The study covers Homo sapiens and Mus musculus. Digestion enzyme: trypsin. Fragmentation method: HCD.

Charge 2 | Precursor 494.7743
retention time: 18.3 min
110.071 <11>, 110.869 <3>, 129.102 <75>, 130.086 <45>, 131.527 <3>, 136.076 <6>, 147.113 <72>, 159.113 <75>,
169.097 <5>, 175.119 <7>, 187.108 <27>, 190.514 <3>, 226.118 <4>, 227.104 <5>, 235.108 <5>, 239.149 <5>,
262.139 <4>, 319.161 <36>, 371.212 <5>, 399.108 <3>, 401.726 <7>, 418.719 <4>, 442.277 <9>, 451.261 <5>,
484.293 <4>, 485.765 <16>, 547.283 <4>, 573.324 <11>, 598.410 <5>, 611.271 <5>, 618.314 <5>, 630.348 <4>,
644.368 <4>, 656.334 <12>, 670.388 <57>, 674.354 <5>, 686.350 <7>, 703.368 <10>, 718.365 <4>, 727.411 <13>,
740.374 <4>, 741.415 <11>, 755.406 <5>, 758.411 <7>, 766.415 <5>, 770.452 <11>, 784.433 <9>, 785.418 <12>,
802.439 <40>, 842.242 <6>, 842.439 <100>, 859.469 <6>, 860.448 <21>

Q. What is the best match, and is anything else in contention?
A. SVVRLDGDK
Match probability: 99%

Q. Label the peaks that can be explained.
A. y1 147.113; y2 262.139; y3 319.161; y6 703.368; y7 802.439; y7^2 401.726; y8^2 451.261; b2 187.108; b4 442.277; b6 670.388; b7 727.411; b8 842.439; y1-H2O 129.102; y1-NH3 130.086; y6-NH3 686.350; y7-H2O 784.433; y7-NH3 785.418; b2-H2O 169.097; a2 159.113; parent-H2O^2 485.765